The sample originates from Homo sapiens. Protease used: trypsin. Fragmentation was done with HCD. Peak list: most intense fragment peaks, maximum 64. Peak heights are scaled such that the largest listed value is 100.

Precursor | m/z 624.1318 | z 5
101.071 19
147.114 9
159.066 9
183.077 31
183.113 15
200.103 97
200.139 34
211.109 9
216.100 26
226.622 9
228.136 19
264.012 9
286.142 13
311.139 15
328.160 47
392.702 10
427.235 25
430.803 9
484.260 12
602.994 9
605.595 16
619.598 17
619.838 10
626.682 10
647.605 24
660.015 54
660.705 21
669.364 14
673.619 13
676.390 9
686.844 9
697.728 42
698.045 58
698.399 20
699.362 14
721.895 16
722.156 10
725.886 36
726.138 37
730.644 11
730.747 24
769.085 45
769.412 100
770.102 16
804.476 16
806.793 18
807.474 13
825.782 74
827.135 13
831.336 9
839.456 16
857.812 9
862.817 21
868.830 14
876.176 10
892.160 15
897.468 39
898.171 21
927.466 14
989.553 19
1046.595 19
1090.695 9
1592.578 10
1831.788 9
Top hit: AQQVSQGLDVLTAKVENAARKLEAM[+15.9949]TNSK
Reliability: good
Lower-ranked matches: nothing close
Modifications: oxidation on M25
Molecular formula: C130H226N40O46S
Explained intensity: 43%
Taxon: Homo sapiens
Precursor neutral mass: 3115.623 Da
Stretches of unproven order: A1-Q2, S5-Q6, G7-L8, V10-L11, T12-S28
Peak identities:
101.07,imm. Q
147.11,y1
183.08,b2-NH3
200.10,b2
286.14,int(GLD)
311.14,b3-NH3
328.16,b3
427.24,b4
660.02,y18³⁺
730.75,y20³⁺
769.09,y21³⁺
769.41,y21³⁺ isotope
825.78,y23³⁺
897.47,y25³⁺
927.47,b9